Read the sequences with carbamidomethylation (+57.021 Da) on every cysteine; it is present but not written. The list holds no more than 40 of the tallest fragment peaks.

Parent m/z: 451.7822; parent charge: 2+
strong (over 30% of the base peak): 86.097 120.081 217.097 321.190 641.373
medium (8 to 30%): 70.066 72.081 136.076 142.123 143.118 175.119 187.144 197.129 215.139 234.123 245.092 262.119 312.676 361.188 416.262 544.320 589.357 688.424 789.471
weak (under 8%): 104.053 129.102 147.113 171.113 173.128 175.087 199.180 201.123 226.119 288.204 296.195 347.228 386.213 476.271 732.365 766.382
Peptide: ITVLESIK [99%]
Modifications: none | Precursor mass error: +1.6 ppm | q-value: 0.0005 | Organism: Psylliodes chrysocephalus | Order not fixed by the main ion series: S6-I7
Fragment assignments: V immonium at 72.081 | L/I immonium at 86.097 | y1-H2O at 129.102 | y1 at 147.113 | a2 at 187.144 | b2-H2O at 197.129 | b2 at 215.139 | b3-H2O at 296.195 | y3 at 347.228 | y4 at 476.271 | y5 at 589.357 | y6 at 688.424 | y7 at 789.471

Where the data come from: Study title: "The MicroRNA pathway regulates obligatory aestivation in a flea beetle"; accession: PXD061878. The sample comes from Psylliodes chrysocephalus. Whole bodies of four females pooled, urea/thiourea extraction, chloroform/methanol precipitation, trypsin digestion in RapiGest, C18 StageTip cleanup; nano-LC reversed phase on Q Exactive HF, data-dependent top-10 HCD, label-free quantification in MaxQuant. Sample conditions: material: whole body, adult females (pool of 4). Peptides were generated by digestion with trypsin. Note that fragmentation was by HCD.